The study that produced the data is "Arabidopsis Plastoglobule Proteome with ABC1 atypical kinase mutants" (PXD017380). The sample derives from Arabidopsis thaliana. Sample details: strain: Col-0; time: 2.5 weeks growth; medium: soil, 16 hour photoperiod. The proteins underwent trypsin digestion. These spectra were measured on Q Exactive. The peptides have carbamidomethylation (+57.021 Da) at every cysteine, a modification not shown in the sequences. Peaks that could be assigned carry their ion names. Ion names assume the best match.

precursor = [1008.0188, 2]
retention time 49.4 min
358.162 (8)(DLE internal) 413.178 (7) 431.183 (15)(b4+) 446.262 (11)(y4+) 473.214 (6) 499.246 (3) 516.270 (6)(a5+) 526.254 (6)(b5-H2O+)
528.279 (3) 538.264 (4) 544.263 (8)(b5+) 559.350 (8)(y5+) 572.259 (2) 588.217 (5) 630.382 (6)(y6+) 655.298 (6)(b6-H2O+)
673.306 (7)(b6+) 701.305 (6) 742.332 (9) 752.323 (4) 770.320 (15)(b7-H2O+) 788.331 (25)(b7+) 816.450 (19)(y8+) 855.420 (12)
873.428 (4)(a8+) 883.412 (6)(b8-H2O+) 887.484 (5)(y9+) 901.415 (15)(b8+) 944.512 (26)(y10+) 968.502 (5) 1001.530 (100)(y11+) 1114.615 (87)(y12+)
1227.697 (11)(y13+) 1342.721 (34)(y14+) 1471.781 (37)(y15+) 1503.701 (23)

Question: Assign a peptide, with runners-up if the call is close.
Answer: SLDDLEDIIGGAGEAIADLK
Confidence: 99%

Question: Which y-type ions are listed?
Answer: y4, y5, y6, y8, y9, y10, y11, y12, y13, y14 and y15.